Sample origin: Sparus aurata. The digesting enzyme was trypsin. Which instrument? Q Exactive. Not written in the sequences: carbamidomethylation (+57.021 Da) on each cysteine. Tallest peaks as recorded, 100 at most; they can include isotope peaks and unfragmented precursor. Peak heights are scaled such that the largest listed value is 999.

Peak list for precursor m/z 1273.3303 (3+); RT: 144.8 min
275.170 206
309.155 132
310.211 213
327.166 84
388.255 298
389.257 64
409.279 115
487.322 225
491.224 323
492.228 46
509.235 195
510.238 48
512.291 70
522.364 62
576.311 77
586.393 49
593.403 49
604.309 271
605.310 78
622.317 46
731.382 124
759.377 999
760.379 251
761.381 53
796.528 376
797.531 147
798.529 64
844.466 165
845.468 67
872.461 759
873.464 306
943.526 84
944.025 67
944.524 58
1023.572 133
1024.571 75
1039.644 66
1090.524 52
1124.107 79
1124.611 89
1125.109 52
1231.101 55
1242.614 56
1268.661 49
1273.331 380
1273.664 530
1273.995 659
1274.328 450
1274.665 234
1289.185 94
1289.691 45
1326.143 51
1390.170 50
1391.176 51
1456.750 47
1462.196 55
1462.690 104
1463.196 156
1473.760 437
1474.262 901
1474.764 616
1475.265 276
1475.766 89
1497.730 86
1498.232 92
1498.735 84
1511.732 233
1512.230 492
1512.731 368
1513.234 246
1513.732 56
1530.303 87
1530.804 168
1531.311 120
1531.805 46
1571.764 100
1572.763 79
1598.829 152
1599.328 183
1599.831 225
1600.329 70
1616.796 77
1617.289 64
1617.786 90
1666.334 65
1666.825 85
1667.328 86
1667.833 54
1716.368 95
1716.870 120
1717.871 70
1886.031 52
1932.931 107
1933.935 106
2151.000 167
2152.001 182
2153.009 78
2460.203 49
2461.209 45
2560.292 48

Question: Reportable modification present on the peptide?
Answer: Yes, this peptide has cyclisation to pyroglutamate on the N-terminus.

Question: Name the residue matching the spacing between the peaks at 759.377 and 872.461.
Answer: The two peaks differ by 113.084; this matches leucine or isoleucine (L/I), residue mass 113.084.

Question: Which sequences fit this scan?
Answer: (pyro)-QAPQTIHLPTGDTLDVFDAAERYQQSGVPLVVLAGK
ID confidence: 0.99

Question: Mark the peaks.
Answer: 759.377 = b7, 1474.262 = y28^2 13C, 872.461 = b8, 1273.995 = precursor^3 13C2, 1474.764 = y28^2 13C2, 1273.664 = precursor^3 13C, 1512.230 = b28^2 13C, 1274.328 = precursor^3 13C3, 1473.760 = y28^2, 1273.331 = precursor^3, 796.528 = y8, 1512.731 = b28^2 13C2, 491.224 = b5-H2O, 873.464 = b8 13C, 388.255 = y4, 1475.265 = y28^2 13C3, 604.309 = b6-H2O, 760.379 = b7 13C, 1513.234 = b28^2 13C3, 1511.732 = b28^2, 487.322 = y5, 1599.831 = y30^2 13C2, 310.211 = internal VPL, 275.170 = y3, 509.235 = b5, 1599.328 = y30^2 13C, 1530.804 = y29^2 13C, 844.466 = a8, 1463.196 = b27^2 13C2, 1598.829 = y30^2, 797.531 = y8 13C, 309.155 = internal PQT-H2O, 731.382 = a7, 1531.311 = y29^2 13C2, 409.279 = internal VPLV, 1932.931 = b18, 1933.935 = b18 13C, 1462.690 = b27^2 13C, 1571.764 = b15, 1617.786 = b30^2 13C2, 1124.611 = y21^2 13C, 1530.303 = y29^2, 1667.328 = b31^2 13C2, 1666.825 = b31^2 13C, 327.166 = internal PQT, 943.526 = y18^2, 1124.107 = y21^2, 1572.763 = b15 13C, 605.310 = b6-H2O 13C, 1616.796 = b30^2, 1600.329 = y30^2 13C3, 845.468 = a8 13C, 944.025 = y18^2 13C, 1039.644 = y11, 1666.334 = b31^2, 1617.289 = b30^2 13C, 389.257 = y4 13C, 798.529 = y8 13C2, 522.364 = internal PLVVL, 944.524 = y18^2 13C2, 1242.614 = b12, 1462.196 = b27^2, 1667.833 = b31^2 13C3, 761.381 = b7 13C2, 1886.031 = y18, 1125.109 = y21^2 13C2, 1326.143 = b24^2, 1390.170 = b25^2, 586.393 = y6, 593.403 = internal PLVVLA, 510.238 = b5 13C, 1456.750 = b14, 1531.805 = y29^2 13C3, 492.228 = b5-H2O 13C, 622.317 = b6

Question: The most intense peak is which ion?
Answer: The annotation at m/z 759.377 is b7, which stands for the first 7 residues (QAPQTIH), charge 1+.